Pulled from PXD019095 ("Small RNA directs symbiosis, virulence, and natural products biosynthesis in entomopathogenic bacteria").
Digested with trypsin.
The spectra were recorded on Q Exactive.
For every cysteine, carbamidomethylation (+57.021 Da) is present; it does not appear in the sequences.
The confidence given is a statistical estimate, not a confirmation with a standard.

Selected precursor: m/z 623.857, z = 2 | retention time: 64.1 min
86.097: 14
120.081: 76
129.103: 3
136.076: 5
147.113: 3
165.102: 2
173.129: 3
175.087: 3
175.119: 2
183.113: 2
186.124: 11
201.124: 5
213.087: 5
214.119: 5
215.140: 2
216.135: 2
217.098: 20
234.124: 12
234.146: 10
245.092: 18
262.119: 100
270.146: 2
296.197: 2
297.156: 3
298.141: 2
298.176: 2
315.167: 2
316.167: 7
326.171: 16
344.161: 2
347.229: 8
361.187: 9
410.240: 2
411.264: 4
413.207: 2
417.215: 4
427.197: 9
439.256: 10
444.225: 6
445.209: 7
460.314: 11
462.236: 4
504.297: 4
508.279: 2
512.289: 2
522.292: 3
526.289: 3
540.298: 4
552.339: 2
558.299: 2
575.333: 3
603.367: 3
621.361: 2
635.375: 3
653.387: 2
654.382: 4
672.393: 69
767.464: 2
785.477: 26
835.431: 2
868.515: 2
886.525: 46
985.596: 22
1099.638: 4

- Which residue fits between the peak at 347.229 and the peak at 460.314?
  Measured gap 113.085 versus residue mass 113.084: a match to leucine or isoleucine (L/I).

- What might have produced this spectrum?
  FNVTLPDLLSK [confident, 99%]

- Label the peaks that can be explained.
  86.097 [imm L/I], 120.081 [imm F], 129.103 [y1-H2O], 147.113 [y1], 173.129 [internal-VT-CO], 183.113 [internal-VT-H2O], 186.124 [internal-NV-CO], 201.124 [internal-VT], 213.087 [internal-PD], 214.119 [internal-NV], 215.140 [internal-TL], 216.135 [y2-H2O], 234.124 [a2], 234.146 [y2], 245.092 [b2-NH3], 262.119 [b2], 297.156 [internal-NVT-H2O], 315.167 [internal-NVT], 326.171 [internal-LPD], 344.161 [b3-NH3], 347.229 [y3], 361.187 [b3], 411.264 [internal-VTLP], 439.256 [internal-LPDL], 444.225 [b4-H2O], 445.209 [b4-NH3], 460.314 [y4], 462.236 [b4], 526.289 [internal-PDLLS], 558.299 [b5-NH3], 767.464 [y7-H2O], 785.477 [y7], 868.515 [y8-H2O], 886.525 [y8], 985.596 [y9], 1099.638 [y10]

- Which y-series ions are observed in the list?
  y1, y2, y3, y4, y7, y8, y9 and y10.